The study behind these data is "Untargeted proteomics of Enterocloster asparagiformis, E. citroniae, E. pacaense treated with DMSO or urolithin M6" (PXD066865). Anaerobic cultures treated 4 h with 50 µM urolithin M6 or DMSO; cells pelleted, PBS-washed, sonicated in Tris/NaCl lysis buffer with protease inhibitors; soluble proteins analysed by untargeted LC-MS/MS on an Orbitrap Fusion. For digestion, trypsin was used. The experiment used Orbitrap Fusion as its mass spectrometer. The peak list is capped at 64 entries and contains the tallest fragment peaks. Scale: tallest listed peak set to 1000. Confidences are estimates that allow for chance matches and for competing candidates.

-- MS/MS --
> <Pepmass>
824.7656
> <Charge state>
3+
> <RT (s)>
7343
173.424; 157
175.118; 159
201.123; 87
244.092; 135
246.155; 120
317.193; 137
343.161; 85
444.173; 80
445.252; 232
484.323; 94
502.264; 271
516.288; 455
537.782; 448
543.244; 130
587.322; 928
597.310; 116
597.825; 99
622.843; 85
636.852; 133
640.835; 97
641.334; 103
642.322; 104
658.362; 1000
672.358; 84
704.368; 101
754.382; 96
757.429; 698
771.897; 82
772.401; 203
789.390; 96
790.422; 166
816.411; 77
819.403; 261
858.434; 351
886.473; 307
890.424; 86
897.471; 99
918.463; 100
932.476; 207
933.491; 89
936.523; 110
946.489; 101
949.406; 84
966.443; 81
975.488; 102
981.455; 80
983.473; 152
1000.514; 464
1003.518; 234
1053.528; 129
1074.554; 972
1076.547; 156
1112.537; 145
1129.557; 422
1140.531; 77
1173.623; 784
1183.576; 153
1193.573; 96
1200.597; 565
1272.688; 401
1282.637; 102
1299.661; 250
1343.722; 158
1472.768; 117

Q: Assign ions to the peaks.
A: 175.118 is y1, 246.155 is y2, 317.193 is y3, 445.252 is y4, 516.288 is y5, 587.322 is y6, 658.362 is y7, 757.429 is y8, 886.473 is y9, 1000.514 is y10, 1129.557 is y11, 1200.597 is y12, 1299.661 is y13, 704.368 is b6, 819.403 is b7, 932.476 is b8, 1003.518 is b9, 502.264 is b9^2+, 1074.554 is b10, 537.782 is b10^2+, 1173.623 is b11, 1272.688 is b12, 636.852 is b12^2+, 1343.722 is b13, 672.358 is b13^2+, 1472.768 is b14, 858.434 is b16^2+, 641.334 is y7-NH3, 983.473 is y10-NH3, 1112.537 is y11-NH3, 1183.576 is y12-NH3, 1282.637 is y13-NH3, 244.092 is internal EN, 343.161 is internal NEV, 444.173 is internal AENE

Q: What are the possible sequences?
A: {"VRLYGDDIAAVVAENEVAAAQAAR": "almost certain"}

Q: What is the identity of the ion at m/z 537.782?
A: At m/z 537.782: b10^2+, corresponding to the first 10 residues (VRLYGDDIAA), charge 2+.

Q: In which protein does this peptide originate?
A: Aldehyde oxidase and xanthine dehydrogenase, molybdopterin binding domain protein (CLOSTASPAR_04237, C0D4P2, [Clostridium] asparagiforme), residues 101 to 124.

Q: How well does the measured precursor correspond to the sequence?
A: Theoretical m/z 824.7662; mass error -0.8 ppm.